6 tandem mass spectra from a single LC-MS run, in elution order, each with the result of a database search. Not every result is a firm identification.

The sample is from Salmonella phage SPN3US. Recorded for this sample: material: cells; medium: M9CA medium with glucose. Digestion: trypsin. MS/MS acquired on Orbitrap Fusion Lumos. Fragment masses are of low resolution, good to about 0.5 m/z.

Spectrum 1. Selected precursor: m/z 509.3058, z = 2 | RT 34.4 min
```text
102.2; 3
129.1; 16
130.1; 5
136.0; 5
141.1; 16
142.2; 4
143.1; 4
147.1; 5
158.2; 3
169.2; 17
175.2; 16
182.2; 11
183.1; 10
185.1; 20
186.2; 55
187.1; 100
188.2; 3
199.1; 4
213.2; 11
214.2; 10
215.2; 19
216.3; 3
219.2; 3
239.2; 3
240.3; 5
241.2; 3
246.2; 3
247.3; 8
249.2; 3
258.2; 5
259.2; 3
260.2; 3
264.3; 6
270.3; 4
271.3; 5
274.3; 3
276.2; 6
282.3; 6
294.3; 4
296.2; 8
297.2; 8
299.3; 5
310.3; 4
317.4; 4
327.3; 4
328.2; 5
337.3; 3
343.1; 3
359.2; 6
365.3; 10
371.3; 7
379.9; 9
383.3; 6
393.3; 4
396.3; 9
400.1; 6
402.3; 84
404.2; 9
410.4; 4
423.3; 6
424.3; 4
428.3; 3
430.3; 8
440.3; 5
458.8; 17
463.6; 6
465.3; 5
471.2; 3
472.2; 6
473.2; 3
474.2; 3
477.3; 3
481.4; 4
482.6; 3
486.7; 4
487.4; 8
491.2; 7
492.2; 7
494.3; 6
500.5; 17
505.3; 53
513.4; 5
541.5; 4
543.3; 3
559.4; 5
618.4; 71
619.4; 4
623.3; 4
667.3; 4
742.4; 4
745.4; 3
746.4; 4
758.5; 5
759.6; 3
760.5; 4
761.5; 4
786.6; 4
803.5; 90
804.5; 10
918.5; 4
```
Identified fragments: 158.2 y1-NH3, 175.2 y1, 187.1 a2, 215.2 b2, 258.2 y2-H2O, 276.2 y2, 383.3 b3-NH3, 402.3 y6^2, 404.2 y3, 458.8 y7^2, 487.4 y4-H2O, 500.5 parent-H2O^2, 505.3 y4, 513.4 b4, 618.4 y5, 619.4 y5+i, 742.4 b6, 803.5 y6, 804.5 y6+i
Peptide call: TIK(cam)ITQTR
Posterior probability: 90%

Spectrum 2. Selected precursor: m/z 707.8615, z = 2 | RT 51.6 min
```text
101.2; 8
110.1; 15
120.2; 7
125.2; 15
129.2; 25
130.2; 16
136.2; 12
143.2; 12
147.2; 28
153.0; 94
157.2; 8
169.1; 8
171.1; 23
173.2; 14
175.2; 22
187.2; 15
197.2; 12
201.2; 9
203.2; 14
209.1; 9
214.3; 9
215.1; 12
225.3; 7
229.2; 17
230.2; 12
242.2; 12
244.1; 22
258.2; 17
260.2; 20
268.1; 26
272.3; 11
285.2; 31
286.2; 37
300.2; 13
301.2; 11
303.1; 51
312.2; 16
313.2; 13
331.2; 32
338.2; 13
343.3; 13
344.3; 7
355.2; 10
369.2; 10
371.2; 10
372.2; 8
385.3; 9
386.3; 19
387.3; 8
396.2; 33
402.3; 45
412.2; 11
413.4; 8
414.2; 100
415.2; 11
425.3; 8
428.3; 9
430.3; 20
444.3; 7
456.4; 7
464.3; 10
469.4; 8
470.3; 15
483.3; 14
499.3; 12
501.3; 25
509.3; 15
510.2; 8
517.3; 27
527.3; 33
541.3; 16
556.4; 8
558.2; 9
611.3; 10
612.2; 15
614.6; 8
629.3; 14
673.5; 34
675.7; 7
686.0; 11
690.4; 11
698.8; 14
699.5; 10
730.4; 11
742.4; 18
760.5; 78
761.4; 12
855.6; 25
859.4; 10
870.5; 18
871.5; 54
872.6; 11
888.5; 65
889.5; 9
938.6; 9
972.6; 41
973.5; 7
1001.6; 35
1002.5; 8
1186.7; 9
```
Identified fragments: 143.2 a2, 147.2 y1, 153.0 b2-H2O, 171.1 b2, 242.2 y2-H2O, 258.2 a3, 260.2 y2, 268.1 b3-H2O, 286.2 b3, 331.2 y3, 385.3 y4-NH3, 386.3 a4, 396.2 b4-H2O, 402.3 y4, 414.2 b4, 415.2 b4+i, 499.3 a5, 501.3 y10^2, 509.3 b5-H2O, 517.3 y5, 527.3 b5, 556.4 y11-H2O^2, 673.5 y7, 698.8 parent-H2O^2, 742.4 b7 or y8-H2O, 760.5 y8, 761.4 y8+i, 870.5 y9-H2O or a9, 871.5 y9-NH3, 872.6 y9-NH3+i, 888.5 y9, 889.5 y9+i, 1001.6 y10, 1002.5 y10+i
Peptide call: (ac)-AGDQIQSGVDAAIK
Posterior probability: 85%

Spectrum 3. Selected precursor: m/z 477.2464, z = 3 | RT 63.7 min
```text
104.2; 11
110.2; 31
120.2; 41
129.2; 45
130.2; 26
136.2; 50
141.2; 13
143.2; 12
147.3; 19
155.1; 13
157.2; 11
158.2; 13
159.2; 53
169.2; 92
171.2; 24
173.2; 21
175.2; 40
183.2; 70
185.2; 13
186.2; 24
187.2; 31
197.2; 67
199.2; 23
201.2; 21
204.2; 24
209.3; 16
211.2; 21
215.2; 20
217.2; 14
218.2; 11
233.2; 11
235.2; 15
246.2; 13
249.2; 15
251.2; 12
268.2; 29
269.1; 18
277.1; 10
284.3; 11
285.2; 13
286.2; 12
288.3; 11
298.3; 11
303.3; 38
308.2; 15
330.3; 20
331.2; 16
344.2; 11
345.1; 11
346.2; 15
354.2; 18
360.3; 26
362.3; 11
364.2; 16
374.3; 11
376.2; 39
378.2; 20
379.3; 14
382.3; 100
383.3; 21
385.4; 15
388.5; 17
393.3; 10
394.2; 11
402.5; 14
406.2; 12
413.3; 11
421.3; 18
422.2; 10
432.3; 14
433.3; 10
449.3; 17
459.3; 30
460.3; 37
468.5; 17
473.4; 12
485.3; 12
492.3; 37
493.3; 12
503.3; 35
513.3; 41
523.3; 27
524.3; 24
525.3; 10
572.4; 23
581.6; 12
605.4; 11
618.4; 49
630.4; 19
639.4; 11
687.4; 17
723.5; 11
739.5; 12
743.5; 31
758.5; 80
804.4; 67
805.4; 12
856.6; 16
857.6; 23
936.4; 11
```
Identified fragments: 104.2 M immonium, 157.2 y1-H2O, 159.2 W immonium, 169.2 a2, 175.2 y1, 197.2 b2, 268.2 b3, 285.2 y2-H2O, 303.3 y2, 364.2 b4-H2O, 382.3 b4, 383.3 b4+i, 432.3 y3, 459.3 y7^2, 485.3 y4-H2O or a5, 503.3 y4, 513.3 b5, 618.4 y5, 804.4 y6, 805.4 y6+i
Peptide call: (+26)-IGANMIWDAEKR
Posterior probability: 90%

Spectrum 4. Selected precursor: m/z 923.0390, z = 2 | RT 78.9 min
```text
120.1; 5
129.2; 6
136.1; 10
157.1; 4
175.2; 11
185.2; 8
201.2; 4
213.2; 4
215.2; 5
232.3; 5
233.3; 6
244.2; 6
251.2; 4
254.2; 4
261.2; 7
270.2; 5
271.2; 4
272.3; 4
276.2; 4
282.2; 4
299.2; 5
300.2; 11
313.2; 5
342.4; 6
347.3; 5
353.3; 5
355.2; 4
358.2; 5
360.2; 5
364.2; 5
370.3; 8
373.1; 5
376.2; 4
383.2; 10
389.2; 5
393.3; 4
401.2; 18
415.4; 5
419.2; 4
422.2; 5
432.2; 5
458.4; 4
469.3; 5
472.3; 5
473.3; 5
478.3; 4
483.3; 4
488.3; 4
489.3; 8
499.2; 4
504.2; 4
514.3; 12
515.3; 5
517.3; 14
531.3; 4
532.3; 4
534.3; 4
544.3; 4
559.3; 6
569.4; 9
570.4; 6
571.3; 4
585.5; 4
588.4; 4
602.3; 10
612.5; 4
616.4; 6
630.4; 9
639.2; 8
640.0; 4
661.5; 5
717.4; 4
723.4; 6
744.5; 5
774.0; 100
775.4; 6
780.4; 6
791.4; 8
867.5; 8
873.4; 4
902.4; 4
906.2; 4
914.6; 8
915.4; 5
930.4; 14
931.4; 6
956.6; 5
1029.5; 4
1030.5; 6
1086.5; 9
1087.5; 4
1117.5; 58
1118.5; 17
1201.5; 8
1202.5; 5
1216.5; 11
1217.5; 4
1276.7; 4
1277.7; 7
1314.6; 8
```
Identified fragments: 120.1 F immonium, 233.3 a2, 261.2 b2, 370.3 y3-H2O, 389.2 b3, 489.3 a4, 517.3 y4 or b4, 588.4 a5, 612.5 y5-H2O, 616.4 b5, 630.4 y5, 744.5 y6, 956.6 b8
Peptide call: IFQKVLLNSGNLEIQK at M+1
Posterior probability: 30%

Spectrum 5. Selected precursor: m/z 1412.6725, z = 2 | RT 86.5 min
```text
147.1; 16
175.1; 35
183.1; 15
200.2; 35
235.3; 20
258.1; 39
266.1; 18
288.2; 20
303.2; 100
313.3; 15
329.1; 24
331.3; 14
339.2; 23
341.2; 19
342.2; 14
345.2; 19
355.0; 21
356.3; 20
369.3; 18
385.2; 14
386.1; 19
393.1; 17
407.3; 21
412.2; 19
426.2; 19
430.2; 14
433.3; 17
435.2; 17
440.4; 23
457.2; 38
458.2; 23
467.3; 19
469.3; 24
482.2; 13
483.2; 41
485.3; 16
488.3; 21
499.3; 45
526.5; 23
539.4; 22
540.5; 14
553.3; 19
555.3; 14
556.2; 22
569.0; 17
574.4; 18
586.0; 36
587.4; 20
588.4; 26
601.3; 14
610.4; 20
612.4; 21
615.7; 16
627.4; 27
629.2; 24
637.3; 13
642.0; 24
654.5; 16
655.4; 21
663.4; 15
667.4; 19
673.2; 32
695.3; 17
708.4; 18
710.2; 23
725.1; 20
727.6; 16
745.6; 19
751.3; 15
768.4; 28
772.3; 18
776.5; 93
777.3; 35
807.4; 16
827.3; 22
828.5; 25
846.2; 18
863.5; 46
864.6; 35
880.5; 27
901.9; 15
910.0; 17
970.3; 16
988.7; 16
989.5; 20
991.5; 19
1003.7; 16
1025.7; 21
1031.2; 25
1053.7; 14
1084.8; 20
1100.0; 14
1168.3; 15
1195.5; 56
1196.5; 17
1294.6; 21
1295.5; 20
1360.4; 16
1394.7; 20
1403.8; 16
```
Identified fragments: 175.1 y1, 258.1 b3, 303.2 y2, 329.1 b4, 457.2 b5, 768.4 y14^2, 776.5 y6, 777.3 y6+i, 863.5 y7, 991.5 y8, 1195.5 y10, 1196.5 y10+i, 1294.6 y11, 1295.5 y11+i
Peptide call: AADAQSTVTASGPMAAVVGFQSPFNDQR at M+1
Posterior probability: 90%

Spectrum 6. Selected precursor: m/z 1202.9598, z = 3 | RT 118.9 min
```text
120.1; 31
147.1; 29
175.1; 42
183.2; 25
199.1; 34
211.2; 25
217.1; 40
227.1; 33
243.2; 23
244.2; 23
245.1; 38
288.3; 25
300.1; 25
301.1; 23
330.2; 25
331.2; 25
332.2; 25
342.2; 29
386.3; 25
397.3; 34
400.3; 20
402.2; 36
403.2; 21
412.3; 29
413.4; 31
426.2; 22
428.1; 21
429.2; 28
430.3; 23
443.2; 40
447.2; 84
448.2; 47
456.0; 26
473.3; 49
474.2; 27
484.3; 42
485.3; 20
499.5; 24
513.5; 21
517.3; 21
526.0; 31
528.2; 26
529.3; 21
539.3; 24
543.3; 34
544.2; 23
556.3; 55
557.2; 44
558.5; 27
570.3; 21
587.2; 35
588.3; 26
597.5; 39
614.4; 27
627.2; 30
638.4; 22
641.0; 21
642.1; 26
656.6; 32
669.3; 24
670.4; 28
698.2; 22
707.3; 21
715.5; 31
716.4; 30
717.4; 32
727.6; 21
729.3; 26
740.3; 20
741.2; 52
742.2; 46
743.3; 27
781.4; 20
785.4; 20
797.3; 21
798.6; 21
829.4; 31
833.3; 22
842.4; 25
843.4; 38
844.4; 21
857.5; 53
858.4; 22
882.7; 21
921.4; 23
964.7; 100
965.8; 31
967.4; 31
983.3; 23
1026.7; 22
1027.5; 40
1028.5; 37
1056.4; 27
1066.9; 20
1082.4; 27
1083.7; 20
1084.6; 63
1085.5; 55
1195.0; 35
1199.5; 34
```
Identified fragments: 120.1 F immonium, 175.1 y1, 199.1 a2, 227.1 b2, 288.3 y2, 342.2 b3, 402.2 y3, 443.2 b4, 473.3 y4, 556.3 b5, 570.3 y5-H2O, 588.3 y5, 716.4 y6, 798.6 y15^2, 829.4 y7, 1027.5 y9, 1084.6 y10, 1199.5 y11
Peptide call: IIDTLIDAGADALELGVPFSDPLADGPTIQN(deam)ANLR
Posterior probability: 60%
Other contenders: IIDTLIDAGADALELGVPFSDPLADGPTIQ(deam)NANLR [20%]; IIDTLIDAGADALELGVPFSDPLADGPTIQNAN(deam)LR [15%]
The fragments leave the site open.